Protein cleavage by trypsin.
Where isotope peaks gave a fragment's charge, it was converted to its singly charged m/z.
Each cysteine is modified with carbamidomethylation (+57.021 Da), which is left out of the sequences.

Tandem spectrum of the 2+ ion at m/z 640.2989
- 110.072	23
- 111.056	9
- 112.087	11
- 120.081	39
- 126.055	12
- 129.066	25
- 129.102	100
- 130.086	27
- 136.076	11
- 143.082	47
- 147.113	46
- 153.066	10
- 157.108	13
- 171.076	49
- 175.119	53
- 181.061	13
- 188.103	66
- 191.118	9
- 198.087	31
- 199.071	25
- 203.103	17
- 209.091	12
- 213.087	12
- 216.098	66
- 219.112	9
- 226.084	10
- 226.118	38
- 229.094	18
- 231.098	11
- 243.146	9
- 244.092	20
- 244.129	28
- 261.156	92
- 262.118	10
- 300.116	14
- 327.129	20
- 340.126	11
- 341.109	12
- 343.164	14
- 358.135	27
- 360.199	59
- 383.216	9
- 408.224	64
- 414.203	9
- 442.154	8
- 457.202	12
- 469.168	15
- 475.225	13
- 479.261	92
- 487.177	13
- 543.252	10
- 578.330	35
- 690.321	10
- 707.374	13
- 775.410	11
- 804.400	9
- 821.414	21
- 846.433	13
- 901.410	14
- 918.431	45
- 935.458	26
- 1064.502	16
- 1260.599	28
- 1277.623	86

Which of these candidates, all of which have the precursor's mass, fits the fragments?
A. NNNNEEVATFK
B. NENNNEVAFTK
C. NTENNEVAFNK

The answer is C, NTENNEVAFNK.

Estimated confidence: firm
Peaks accounted for:
120.081 → immonium F
129.102 → y1-H2O
130.086 → y1-NH3
147.113 → y1
188.103 → a2
191.118 → internal AF-CO
198.087 → b2-H2O
199.071 → b2-NH3
203.103 → internal TE-CO
213.087 → internal TE-H2O
216.098 → b2
219.112 → internal AF
226.084 → internal EN-H2O
229.094 → internal NN
231.098 → internal TE
243.146 → y2-H2O
244.092 → internal EN
244.129 → y2-NH3
261.156 → y2
262.118 → internal FN
327.129 → b3-H2O
340.126 → internal ENN-H2O
343.164 → internal NEV
358.135 → internal ENN
408.224 → y3
442.154 → b4-NH3
457.202 → internal NNEV
479.261 → y4
487.177 → internal ENNE
578.330 → y5
707.374 → y6
821.414 → y7
918.431 → y8-NH3
935.458 → y8
1064.502 → y9